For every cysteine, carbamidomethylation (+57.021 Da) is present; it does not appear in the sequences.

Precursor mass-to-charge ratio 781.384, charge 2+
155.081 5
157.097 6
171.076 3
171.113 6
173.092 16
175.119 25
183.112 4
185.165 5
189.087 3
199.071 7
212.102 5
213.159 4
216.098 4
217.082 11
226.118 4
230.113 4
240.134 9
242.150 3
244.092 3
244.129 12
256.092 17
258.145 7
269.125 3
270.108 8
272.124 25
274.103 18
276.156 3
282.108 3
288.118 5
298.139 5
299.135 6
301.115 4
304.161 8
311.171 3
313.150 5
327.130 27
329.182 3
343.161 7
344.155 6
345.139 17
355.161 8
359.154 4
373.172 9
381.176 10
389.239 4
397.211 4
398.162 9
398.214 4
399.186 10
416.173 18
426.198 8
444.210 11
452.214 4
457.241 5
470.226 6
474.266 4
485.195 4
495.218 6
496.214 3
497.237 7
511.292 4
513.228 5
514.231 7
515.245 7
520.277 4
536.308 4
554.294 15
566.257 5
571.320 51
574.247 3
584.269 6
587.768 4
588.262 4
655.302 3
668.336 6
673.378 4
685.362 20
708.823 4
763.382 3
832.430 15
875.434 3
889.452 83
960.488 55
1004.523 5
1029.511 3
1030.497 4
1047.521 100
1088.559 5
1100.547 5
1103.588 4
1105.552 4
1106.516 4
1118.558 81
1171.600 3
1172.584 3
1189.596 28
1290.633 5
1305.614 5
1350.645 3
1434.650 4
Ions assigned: 175.119 = y1; 304.161 = y2; 474.266 = y4; 571.320 = y5; 685.362 = y6; 832.430 = y7; 889.452 = y8; 960.488 = y9; 1047.521 = y10; 1118.558 = y11; 1189.596 = y12; 1290.633 = y13; 157.097 = b2; 272.124 = b3; 373.172 = b4; 444.210 = b5; 515.245 = b6; 457.241 = y4-17; 554.294 = y5-17; 668.336 = y6-17; 1029.511 = y10-18; 1030.497 = y10-17; 1100.547 = y11-18; 355.161 = b4-18; 426.198 = b5-18; 497.237 = b6-18; 584.269 = b7-18; 655.302 = b8-18; 244.129 = a3; 155.081 = internal-PG; 171.113 = internal-GL; 173.092 = internal-TA; 189.087 = internal-DT-28; 199.071 = internal-DT-18; 212.102 = internal-NP; 216.098 = internal-SAG; 217.082 = internal-DT; 230.113 = internal-AAS; 256.092 = internal-GDT-18; 269.125 = internal-NPG; 270.108 = internal-DTA-18; 274.103 = internal-GDT; 288.118 = internal-DTA; 345.139 = internal-GDTA; 359.154 = internal-DTAA; 397.211 = internal-PGLE
Candidate: VGDTAASAGFNPGLER
Estimated confidence: confident
Chemical formula: C66H104N20O24; Calculated mass: 1560.7532 Da; Backbone bonds with an ion: 13 of 15; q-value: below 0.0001; Species: Ruegeria pomeroyi; Measured neutral mass: 1560.753 Da; Order not fixed by the main ion series: V1-G2, G13-L14
Likely co-fragmented peptide: KEAEETAMHFLEK, 2+, precursor 781.88. Ions: 258.145 = b2; 276.156 = y2; 329.182 = b3; 389.239 = y3; 536.308 = y4; 1305.614 = y11; 1434.650 = y12

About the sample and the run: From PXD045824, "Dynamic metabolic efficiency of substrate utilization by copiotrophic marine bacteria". The study's record names Alteromonas macleodii and Ruegeria pomeroyi DSS-3. Experimental condition: strain: DSS-3; material: cells; medium: glucose + acetate. Enzymatic digestion was performed using trypsin. Measured on Orbitrap Fusion.